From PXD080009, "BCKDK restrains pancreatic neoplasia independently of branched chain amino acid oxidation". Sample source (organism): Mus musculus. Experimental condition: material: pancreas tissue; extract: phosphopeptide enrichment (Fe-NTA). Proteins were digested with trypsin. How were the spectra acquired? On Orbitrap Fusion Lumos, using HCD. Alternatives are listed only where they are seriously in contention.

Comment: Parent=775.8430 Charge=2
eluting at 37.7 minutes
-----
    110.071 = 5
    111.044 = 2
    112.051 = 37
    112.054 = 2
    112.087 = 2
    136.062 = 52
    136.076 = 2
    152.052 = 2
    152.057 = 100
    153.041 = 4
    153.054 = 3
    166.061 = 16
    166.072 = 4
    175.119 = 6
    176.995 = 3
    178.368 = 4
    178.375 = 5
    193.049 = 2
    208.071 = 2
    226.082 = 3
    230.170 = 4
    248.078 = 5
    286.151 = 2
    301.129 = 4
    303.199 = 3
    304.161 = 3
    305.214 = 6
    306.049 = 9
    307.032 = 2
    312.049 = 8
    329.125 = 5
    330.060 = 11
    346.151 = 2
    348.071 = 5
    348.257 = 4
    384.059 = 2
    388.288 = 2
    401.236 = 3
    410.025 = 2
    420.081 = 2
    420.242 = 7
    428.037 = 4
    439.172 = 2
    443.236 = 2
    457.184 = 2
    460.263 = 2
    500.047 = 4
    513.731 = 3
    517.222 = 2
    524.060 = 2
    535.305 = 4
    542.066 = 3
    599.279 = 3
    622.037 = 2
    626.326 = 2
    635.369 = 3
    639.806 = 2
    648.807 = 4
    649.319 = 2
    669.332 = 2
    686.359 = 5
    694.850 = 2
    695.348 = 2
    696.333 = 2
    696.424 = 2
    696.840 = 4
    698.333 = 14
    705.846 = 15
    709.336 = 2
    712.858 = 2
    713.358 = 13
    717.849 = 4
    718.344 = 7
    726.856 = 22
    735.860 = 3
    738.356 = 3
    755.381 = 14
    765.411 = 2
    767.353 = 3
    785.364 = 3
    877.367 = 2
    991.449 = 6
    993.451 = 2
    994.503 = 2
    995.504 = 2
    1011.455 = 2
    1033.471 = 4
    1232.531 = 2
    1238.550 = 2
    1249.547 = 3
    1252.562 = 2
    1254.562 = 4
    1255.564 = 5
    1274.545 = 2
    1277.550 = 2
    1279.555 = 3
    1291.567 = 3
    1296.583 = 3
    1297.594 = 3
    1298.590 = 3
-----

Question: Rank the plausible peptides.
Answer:
1. [+304.2071]-DYDS[+79.9663]PERER (0.99)

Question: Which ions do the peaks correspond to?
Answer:
112.087,imm R-17
136.076,imm Y
175.119,y1
286.151,y2-18
304.161,y2
305.214,intact tag
420.242,b1
443.236,y3-17
460.263,y3
639.806,b8-98(2+)
669.332,y5-17
686.359,y5
698.333,b3
726.856,p-98(2+)
755.381,y6-98
767.353,b4-98
993.451,b6-98
1033.471,y8-98

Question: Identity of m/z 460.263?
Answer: Assignment for m/z 460.263: y3, i.e. the last 3 residues (RER), charge 1+.

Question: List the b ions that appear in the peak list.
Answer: b1 and b3.

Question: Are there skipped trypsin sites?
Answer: 1 missed: after R7.